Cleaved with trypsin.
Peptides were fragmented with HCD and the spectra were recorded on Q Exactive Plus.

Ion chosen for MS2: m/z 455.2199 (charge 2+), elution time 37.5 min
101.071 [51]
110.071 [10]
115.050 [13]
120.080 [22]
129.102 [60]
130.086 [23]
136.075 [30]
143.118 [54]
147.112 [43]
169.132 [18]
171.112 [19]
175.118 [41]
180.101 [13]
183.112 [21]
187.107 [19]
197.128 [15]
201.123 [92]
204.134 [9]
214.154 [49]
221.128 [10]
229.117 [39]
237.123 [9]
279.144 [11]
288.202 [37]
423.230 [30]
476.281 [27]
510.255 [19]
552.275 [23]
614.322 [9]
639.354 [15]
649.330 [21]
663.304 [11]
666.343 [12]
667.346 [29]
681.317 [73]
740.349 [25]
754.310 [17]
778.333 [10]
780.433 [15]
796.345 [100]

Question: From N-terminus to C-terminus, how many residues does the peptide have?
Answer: Residues: 7.

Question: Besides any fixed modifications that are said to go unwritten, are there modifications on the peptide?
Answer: No.

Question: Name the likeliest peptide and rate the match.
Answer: {"LDEETFR": "99%"}

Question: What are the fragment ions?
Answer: y(1)+ = 175.118, y(3)+ = 423.230, y(4)+ = 552.275, y(5)+ = 681.317, y(6)+ = 796.345, b(2)+ = 229.117, y(5)-H2O+ = 663.304, y(6)-H2O+ = 778.333, a(2)+ = 201.123, immonium F = 120.080

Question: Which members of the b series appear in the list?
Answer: b2.

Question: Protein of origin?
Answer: C-terminal of Roc (COR) domain-containing protein (Mp_6g17220, A0AAF6BSY6), residues 489 to 495; it is shared, with other genes numbering 7.

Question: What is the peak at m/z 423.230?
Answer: The peak at m/z 423.230 is assigned to y(3)+, which represents the last 3 residues (TFR), charge 1+.